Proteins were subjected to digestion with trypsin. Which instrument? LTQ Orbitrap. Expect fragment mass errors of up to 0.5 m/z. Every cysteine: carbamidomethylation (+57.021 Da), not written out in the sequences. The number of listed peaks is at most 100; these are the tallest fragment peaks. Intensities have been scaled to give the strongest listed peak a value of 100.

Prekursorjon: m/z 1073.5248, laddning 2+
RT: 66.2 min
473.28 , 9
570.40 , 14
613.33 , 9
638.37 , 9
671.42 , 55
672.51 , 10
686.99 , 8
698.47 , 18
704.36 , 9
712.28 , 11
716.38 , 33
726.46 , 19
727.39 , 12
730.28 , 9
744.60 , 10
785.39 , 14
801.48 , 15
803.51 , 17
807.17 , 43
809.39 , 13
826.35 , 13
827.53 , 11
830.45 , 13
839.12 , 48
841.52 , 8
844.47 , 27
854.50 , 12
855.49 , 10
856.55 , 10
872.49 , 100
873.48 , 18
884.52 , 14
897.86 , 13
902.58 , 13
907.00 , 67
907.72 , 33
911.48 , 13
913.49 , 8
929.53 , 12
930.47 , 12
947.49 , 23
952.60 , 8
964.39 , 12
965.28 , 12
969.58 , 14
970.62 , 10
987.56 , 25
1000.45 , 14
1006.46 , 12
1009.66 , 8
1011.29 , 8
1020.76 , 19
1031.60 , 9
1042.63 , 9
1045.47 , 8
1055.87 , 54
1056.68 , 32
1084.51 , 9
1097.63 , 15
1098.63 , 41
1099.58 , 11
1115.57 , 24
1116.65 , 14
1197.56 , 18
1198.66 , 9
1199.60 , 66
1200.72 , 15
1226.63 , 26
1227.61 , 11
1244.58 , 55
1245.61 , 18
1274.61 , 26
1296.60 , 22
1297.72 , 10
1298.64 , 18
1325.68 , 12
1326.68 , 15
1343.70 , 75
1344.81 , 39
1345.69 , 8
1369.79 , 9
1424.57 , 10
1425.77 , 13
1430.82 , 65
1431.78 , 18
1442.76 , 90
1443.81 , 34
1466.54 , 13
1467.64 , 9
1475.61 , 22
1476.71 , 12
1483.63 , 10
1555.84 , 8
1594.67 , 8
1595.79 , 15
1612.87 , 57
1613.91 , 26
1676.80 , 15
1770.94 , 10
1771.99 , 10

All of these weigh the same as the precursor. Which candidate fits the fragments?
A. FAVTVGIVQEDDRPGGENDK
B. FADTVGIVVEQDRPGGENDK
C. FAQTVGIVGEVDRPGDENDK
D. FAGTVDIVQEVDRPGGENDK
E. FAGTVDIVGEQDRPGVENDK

Result: B, FADTVGIVVEQDRPGGENDK. Matches among the b and y ions: 9 for A, 22 for B, 7 for C, 14 for D and 9 for E.

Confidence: secure, 99%
What each peak is: 716.38 -> y7+ | 872.49 -> y8+ | 987.56 -> y9+ | 1115.57 -> y10+ | 1244.58 -> y11+ | 1343.70 -> y12+ | 1442.76 -> y13+ | 1555.84 -> y14+ | 1612.87 -> y15+ | 807.17 -> y15++ | 856.55 -> y16++ | 907.00 -> y17++ | 704.36 -> b7+ | 803.51 -> b8+ | 902.58 -> b9+ | 1031.60 -> b10+ | 1274.61 -> b12+ | 1430.82 -> b13+ | 1770.94 -> b17+ | 854.50 -> y8-H2O+ | 1226.63 -> y11-H2O+ | 1325.68 -> y12-H2O+ | 1326.68 -> y12-NH3+ | 1425.77 -> y13-NH3+ | 1595.79 -> y15-NH3+ | 785.39 -> b8-H2O+ | 884.52 -> b9-H2O+ | 873.48 -> y8+ isotope | 1116.65 -> y10+ isotope | 1245.61 -> y11+ isotope | 1344.81 -> y12+ isotope | 1431.78 -> b13+ isotope | 1443.81 -> y13+ isotope | 1613.91 -> y15+ isotope | 1771.99 -> b17+ isotope